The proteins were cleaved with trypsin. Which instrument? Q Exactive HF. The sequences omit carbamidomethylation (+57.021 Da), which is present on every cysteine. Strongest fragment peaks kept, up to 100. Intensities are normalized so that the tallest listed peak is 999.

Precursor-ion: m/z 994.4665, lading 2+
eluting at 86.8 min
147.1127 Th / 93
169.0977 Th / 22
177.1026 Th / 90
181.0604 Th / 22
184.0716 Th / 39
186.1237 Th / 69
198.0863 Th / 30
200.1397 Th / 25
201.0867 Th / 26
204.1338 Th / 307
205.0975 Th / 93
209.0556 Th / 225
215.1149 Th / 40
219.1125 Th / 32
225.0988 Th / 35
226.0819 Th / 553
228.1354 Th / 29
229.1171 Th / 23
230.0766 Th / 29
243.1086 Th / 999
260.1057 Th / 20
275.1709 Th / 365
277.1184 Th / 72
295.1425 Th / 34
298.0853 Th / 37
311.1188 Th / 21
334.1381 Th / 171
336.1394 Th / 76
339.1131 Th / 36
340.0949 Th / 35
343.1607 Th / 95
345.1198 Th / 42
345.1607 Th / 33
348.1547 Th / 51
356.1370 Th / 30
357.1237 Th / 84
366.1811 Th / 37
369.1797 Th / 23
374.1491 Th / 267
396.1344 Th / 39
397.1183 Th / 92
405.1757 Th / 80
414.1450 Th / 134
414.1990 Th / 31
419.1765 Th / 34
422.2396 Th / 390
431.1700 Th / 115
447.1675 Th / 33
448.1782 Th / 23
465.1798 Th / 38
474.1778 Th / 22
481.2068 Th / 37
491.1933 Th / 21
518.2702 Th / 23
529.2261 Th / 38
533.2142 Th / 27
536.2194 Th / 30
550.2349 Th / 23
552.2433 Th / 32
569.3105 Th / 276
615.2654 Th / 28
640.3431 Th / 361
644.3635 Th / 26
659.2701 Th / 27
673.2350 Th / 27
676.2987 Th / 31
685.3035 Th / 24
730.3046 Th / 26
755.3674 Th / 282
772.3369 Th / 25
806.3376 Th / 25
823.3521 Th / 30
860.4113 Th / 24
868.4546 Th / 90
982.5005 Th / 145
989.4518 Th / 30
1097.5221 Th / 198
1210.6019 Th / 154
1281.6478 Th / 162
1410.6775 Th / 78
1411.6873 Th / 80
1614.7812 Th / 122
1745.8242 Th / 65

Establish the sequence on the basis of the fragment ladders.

Precursor m/z = 994.4665, charge = 2+, neutral mass = 1986.918 Da.

From a start of water plus a proton (19.018), the y ions read from the C-terminal end:
y1 147.1127: +128.0949 = K
y2 204.1338: +57.0211 = G
y3 275.1709: +71.0371 = A
y4 422.2396: +147.0687 = F
y5 569.3105: +147.0709 = F
y6 640.3431: +71.0326 = A
y7 755.3674: +115.0243 = D
y8 868.4546: +113.0872 = L/I
y9 982.5005: +114.0459 = N
y10 1097.5221: +115.0216 = D
y11 1210.6019: +113.0798 = L/I
y12 1281.6478: +71.0459 = A
y13 1410.6775: +129.0297 = E
y15 1614.7812: +204.1037 = a gap that fits F + G (order open)
y16 1745.8242: +131.0430 = M
Subtracting the last y ion from MH+: 242.10 = a gap that fits N + Q (order open)

Stepping through the b ions from the N-terminus, beginning from a proton (1.007):
b2 243.1086: +242.1013 = a gap that fits N + Q (order open)
b3 374.1491: +131.0405 = M
b4 431.1700: +57.0209 = G

Between the cleavages of b 431.1700 and y 1410.6775, by the precursor mass: 147.09 = F

Result: [242.1013 Da]MGFEALDNLDAFFAGK, incomplete where a mass is shown. Any L could be I.

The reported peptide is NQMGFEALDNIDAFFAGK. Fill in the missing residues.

242.1013: NQ, 242.102 by calculation
The peptide's calculated mass is 1986.915 Da.

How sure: very high, 99%
Matched peaks: 147.1127 is y(1); 177.1026 is internal GF-CO; 186.1237 is y(2)-H2O; 200.1397 is internal NI-CO; 201.0867 is internal EA; 204.1338 is y(2); 205.0975 is internal GF; 215.1149 is a(2); 219.1125 is internal AF; 225.0988 is b(2)-H2O; 226.0819 is b(2)-NH3; 228.1354 is internal NI; 229.1171 is internal LD; 230.0766 is internal DN; 243.1086 is b(2); 260.1057 is internal QM; 275.1709 is y(3); 277.1184 is internal FE; 295.1425 is internal FF; 334.1381 is internal GFE; 336.1394 is internal MGF; 343.1607 is internal LDN; 348.1547 is internal FEA; 356.1370 is b(3)-H2O; 357.1237 is b(3)-NH3; 366.1811 is internal AFF; 374.1491 is b(3); 405.1757 is internal GFEA; 414.1450 is b(4)-NH3; 414.1990 is internal ALDN; 422.2396 is y(4); 431.1700 is b(4); 465.1798 is internal MGFE; 481.2068 is internal DAFF; 569.3105 is y(5); 640.3431 is y(6); 755.3674 is y(7); 868.4546 is y(8); 982.5005 is y(9); 1097.5221 is y(10); 1210.6019 is y(11); 1281.6478 is y(12); 1410.6775 is y(13); 1411.6873 is y(13) iso1; 1614.7812 is y(15); 1745.8242 is y(16)